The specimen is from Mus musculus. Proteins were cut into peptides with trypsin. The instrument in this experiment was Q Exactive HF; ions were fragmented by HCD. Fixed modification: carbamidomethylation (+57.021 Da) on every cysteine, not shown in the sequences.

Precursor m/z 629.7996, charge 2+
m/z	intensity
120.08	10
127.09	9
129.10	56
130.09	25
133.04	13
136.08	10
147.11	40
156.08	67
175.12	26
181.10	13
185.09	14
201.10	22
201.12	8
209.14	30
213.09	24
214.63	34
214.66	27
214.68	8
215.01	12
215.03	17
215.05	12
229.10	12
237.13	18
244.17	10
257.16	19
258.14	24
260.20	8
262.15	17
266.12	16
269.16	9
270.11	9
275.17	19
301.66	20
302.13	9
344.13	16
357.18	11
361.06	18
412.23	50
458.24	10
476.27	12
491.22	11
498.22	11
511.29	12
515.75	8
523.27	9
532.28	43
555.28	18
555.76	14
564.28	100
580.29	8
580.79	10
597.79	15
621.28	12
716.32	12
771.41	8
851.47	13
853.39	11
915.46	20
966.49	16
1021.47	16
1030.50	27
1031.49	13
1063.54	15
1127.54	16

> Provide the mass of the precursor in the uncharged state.
1257.585 Da, obtained as 2 × (m/z − 1.00728).

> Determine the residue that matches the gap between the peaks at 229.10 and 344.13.
Measured gap 115.03 versus residue mass 115.03: a match to aspartate (D).

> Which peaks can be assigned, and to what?
y1 147.11, y2 275.17, y3 412.23, y4 511.29, y6 771.41, y8 915.46, y8 2+ 458.24, y9 1030.50, y9 2+ 515.75, y10 1127.54, y10 2+ 564.28, b2 229.10, b3 344.13, y1-H2O 129.10, y1-NH3 130.09, y2-H2O 257.16, y2-NH3 258.14, y8-CH4SO 851.47, y9-CH4SO 966.49, y10-CH4SO 1063.54, y10-CH4SO 2+ 532.28, y10-H2O 2+ 555.28, y10-NH3 2+ 555.76, a2 201.10, prec-CH4SO 2+ 597.79, prec-NH3 2+ 621.28, internal PDG 270.11

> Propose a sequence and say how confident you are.
MPDGSM(ox)LVHQK
Posterior probability: 0.99

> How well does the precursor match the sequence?
Error +0.1 ppm vs. calculated m/z 629.7996.

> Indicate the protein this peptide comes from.
Mucin-2 (Fcgbp, E9Q9C6), residues 2511 to 2521; it is shared, with other genes numbering 1.